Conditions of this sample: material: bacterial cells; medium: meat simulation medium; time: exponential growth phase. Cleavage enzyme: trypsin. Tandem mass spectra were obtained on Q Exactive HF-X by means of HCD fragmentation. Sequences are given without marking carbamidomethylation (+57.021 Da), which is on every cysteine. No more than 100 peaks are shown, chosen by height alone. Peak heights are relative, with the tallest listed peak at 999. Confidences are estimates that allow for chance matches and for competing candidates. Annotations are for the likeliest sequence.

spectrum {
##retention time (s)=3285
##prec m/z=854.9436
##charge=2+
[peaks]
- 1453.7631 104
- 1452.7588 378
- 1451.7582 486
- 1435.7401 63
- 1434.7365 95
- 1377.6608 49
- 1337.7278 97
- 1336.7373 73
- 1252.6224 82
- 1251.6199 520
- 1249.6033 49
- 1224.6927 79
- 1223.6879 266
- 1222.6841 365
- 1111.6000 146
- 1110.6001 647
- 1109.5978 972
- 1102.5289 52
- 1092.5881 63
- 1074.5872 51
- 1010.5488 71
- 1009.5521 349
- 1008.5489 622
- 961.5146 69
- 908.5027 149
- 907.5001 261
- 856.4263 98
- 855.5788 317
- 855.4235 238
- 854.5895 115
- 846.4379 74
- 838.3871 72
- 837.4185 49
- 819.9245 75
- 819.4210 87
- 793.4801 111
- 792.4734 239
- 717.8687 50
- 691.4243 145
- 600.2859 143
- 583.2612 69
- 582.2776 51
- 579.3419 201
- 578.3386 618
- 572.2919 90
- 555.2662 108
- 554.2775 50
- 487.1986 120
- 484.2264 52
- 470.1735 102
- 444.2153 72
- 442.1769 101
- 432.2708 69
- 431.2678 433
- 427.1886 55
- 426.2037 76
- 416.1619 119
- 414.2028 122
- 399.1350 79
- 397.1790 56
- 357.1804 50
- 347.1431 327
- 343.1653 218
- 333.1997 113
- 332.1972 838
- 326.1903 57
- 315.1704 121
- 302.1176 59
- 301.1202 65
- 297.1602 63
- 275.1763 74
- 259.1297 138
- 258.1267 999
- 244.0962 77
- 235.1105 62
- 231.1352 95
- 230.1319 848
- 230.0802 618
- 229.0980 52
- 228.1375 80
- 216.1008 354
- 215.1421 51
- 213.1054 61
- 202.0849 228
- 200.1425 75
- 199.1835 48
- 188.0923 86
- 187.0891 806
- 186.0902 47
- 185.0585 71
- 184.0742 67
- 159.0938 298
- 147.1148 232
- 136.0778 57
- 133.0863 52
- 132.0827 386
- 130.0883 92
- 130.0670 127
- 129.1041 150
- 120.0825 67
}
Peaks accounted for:
ion	m/z
b_2	258.1267
y_10	1109.5978
a_2	230.1319
y_3	332.1972
y_10 M+1	1110.6001
y_9	1008.5489
int(N(+0.98)N)	230.0802
y_5	578.3386
y_13	1451.7582
y_4	431.2678
y_13 M+1	1452.7588
y_11	1222.6841
y_9 M+1	1009.5521
immonium W	159.0938
y_11 M+1	1223.6879
y_8	907.5001
y_7	792.4734
y_1	147.1148
int(N(+0.98)N-CO)	202.0849
int(N(+0.98)NL)	343.1653
y_5 M+1	579.3419
y_1-H2O	129.1041
y_8 M+1	908.5027
y_10 M+2	1111.6000
y_6	691.4243
b_5	600.2859
b_2 M+1	259.1297
y_3-NH3	315.1704
b_4	487.1986
int(WN(+0.98)N)	416.1619
y_3 M+1	333.1997
y_7 M+1	793.4801
y_13 M+2	1453.7631
b_4-NH3	470.1735
y_13-NH3	1434.7365
a_2 M+1	231.1352
y_1-NH3	130.0883
a_5	572.2919
y_14²⁺	819.4210
int(NL)	228.1375
y_11 M+2	1224.6927
int(NL-CO)	200.1425
y_14²⁺ M+1	819.9245
parent-NH3²⁺	846.4379
y_2	275.1763
y_12	1336.7373
int(N(+0.98)NLT)	444.2153
y_9 M+2	1010.5488
y_4 M+1	432.2708
b_5-NH3	583.2612
immonium F	120.0825
y_13-NH3 M+1	1435.7401
int(WN(+0.98))	302.1176
b_5-H2O	582.2776
int(LT)	215.1421
y_13-NH3²⁺	717.8687
int(GQ)	186.0902
Best match: AWN(+0.98)NLTTDTIFVGQK
Probability correct: 0.80
Lower-ranked matches: AWNN(+0.98)LTTDTIFVGQK, 0.20
Measured neutral mass: 1707.873 Da